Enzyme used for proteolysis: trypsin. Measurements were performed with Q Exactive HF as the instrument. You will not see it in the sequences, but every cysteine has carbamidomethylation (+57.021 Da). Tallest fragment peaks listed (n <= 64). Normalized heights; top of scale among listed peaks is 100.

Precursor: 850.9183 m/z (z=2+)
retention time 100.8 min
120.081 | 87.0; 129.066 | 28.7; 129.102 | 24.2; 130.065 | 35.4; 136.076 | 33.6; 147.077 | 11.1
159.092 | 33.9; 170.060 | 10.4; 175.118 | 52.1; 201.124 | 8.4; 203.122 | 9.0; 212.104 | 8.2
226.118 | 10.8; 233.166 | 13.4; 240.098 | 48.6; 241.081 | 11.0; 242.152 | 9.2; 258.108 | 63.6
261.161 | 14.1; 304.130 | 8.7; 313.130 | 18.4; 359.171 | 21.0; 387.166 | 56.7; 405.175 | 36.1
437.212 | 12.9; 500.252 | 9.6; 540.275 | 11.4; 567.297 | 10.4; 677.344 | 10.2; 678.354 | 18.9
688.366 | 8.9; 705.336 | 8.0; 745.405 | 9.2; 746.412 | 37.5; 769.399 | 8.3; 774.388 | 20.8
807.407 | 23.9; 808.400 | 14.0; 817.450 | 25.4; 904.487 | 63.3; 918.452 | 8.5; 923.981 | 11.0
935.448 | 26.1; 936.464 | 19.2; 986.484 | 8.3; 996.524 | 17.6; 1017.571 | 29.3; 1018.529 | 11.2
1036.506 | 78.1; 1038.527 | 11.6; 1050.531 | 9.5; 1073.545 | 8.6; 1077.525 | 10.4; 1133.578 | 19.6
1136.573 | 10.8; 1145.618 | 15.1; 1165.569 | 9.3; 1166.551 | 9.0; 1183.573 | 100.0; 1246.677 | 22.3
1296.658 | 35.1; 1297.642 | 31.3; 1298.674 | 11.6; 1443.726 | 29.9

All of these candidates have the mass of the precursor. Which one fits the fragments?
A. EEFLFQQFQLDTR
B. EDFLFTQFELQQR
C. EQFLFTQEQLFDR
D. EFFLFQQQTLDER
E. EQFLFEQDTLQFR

C, that is, EQFLFTQEQLFDR. Matched fragment ions of the b and y series: 1 for A, 1 for B, 11 for C, 1 for D and 7 for E.

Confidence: 99%
Assignments: 120.08 imm(F), 175.12 y(1)+, 233.17 internal-FL-CO, 240.10 b(2)-H2O+, 241.08 b(2)-NH3+, 242.15 internal-QL, 258.11 b(2)+, 261.16 internal-FL, 387.17 b(3)-H2O+, 405.18 b(3)+, 437.21 y(3)+, 500.25 b(4)-H2O+, 678.35 y(5)+, 807.41 y(6)+, 935.45 y(7)+, 1036.51 y(8)+, 1165.57 y(9)-H2O+, 1166.55 y(9)-NH3+, 1183.57 y(9)+, 1296.66 y(10)+, 1443.73 y(11)+